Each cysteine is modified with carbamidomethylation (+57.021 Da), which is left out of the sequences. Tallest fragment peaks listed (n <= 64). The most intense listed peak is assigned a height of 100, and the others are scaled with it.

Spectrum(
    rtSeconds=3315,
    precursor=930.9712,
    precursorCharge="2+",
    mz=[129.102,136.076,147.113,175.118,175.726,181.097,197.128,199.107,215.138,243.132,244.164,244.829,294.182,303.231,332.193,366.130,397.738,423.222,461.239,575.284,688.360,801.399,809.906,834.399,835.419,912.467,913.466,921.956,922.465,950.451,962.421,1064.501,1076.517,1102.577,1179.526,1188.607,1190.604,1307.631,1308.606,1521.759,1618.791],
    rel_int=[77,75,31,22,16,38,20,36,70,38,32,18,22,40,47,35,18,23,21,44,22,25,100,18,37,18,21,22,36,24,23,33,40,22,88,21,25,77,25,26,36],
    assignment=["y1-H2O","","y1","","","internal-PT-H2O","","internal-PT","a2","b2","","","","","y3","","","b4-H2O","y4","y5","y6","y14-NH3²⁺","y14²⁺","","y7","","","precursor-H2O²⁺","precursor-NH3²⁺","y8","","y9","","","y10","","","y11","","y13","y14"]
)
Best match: ELPTLKDNDFINEGQK [very strong, 99%]
Modified residues: none | Monoisotopic mass: 1859.9265 Da | Share of listed intensity explained: 65% | Backbone bonds with an ion: 12 of 15 | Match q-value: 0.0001 | Taxon: Homo sapiens | Neutral mass: 1859.928 Da | Residues whose order the peaks leave open: E1-L2, T4-L5, G14-Q15

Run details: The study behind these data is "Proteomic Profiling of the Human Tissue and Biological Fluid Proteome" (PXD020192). The sample was obtained from Homo sapiens. The sample: material: medulla oblongata; clinical group: normal. The protease here was trypsin. Note that the data were acquired on Q Exactive HF with HCD fragmentation.